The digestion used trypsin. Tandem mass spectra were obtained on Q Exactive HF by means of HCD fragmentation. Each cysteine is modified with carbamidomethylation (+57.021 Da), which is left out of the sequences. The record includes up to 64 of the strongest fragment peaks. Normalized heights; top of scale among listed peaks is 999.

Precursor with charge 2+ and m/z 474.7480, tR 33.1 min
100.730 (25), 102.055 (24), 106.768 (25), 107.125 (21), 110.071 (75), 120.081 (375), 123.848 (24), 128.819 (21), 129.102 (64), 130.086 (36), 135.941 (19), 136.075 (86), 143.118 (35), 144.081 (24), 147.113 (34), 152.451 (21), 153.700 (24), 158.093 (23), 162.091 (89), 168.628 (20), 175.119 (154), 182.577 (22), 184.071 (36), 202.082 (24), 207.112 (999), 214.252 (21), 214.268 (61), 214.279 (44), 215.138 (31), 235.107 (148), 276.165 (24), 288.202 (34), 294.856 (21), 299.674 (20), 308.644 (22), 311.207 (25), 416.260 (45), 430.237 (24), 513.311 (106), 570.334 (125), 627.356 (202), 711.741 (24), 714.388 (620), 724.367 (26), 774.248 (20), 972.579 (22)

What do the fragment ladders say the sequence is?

Precursor record: m/z 474.7480 | charge 2+ | neutral mass 947.481 Da.

With water plus a proton (19.018) as the starting point, the y ladder from the C-terminus reads:
y1 175.119: +156.101 = R
y2 288.202: +113.083 = L/I
y(n) 416.260: +128.058 = tentatively Q, or A + G, order unknown
y(n) 513.311: +97.051 = P
y(n) 570.334: +57.023 = G
y(n) 627.356: +57.022 = G
y(n) 714.388: +87.032 = S
MH+ - last y ion: 234.10 = tentatively A + Y, or F + S, or H + P, order unknown

Together the steps give {234.10}SGGP{128.058}LR, with each open stretch written as its mass. Leu and Ile weigh the same, so both are written L.

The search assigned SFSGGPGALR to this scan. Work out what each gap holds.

Gap 234.10 -> SF (234.100)
Gap 128.058 -> GA (128.059)
Calculated mass 947.482 Da; observed 947.481 Da.

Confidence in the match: 0.99
Annotated peaks:
m/z 175.119: y1
m/z 288.202: y2
m/z 416.260: y4
m/z 513.311: y5
m/z 570.334: y6
m/z 627.356: y7
m/z 714.388: y8
m/z 235.107: b2
m/z 158.093: y1-NH3
m/z 207.112: a2
m/z 184.071: internal SGG-H2O
m/z 202.082: internal SGG
m/z 120.081: immonium F